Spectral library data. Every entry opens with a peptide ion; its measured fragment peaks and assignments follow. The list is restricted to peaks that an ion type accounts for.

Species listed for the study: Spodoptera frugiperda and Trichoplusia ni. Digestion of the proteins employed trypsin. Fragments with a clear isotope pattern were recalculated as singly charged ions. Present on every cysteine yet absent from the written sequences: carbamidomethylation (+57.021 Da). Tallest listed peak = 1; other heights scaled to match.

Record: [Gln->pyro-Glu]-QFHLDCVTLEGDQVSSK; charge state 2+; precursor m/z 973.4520
147.112;0.094 <y1>
234.144;0.101 <y2>
321.177;0.348 <y3>
368.170;0.125 <a3>
396.166;1.000 <b3>
509.247;0.140 <b4>
548.298;0.099 <y5>
624.278;0.815 <b5>
720.358;0.373 <y7>
784.307;0.420 <b6>
849.387;0.149 <y8>
883.388;0.143 <b7>
966.414;0.293 <b8-H2O>
1063.510;0.136 <y10>
1226.555;0.092 <b10>
Chance of being right: 99%

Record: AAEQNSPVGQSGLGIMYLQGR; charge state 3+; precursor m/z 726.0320
136.076;0.169 <immonium Y>
143.081;0.053 <b2>
143.118;0.031 <internal-GL-CO>
158.093;0.025 <y1-NH3>
169.133;0.031 <internal-PV-CO>
171.113;0.028 <internal-GL>
175.119;0.114 <y1>
197.129;0.025 <internal-PV>
232.140;0.083 <y2>
295.110;0.029 <internal-MY>
360.198;0.138 <y3>
400.182;0.029 <b4>
473.284;0.242 <y4>
514.228;0.030 <b5>
584.236;0.028 <b6-NH3>
601.260;0.089 <b6>
636.349;0.534 <y5>
767.388;0.973 <y6>
780.354;0.056 <b8-NH3>
797.380;0.074 <b8>
880.471;0.184 <y7>
937.494;1.000 <y8>
1033.547;0.027 <y9-NH3>
1050.583;0.124 <y9>
1107.603;0.266 <y10>
1126.505;0.032 <b12>
1194.628;0.187 <y11>
1279.591;0.036 <b14-NH3>
1296.622;0.100 <b14>
Chance of being right: 99%

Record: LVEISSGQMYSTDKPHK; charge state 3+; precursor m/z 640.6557
129.102;0.069 <y1-H2O>
136.076;0.091 <immonium Y>
185.165;1.000 <a2>
186.087;0.060 <internal-GQ>
201.123;0.045 <internal-IS>
213.160;0.529 <b2>
215.139;0.230 <internal-EI-CO>
229.119;0.098 <internal-VE>
235.119;0.128 <internal-PH>
243.135;0.051 <internal-EI>
284.172;0.075 <y2>
342.203;0.258 <b3>
360.151;0.106 <internal-SSGQ>
363.217;0.044 <y3-H2O>
381.225;0.383 <y3>
509.318;0.177 <y4>
624.351;0.058 <y5>
725.401;0.101 <y6>
780.878;0.051 <y14-H2O++>
781.371;0.083 <y14-NH3++>
794.421;0.046 <y7-H2O>
812.426;0.544 <y7>
975.495;0.585 <y8>
1106.527;0.408 <y9>
1234.598;0.085 <y10>
1291.604;0.320 <y11>
1360.633;0.101 <y12-H2O>
1378.645;0.394 <y12>
1465.675;0.944 <y13>
1578.762;0.496 <y14>
1689.791;0.438 <y15-H2O>
1707.802;0.926 <y15>
1806.878;0.150 <y16>
Chance of being right: 99%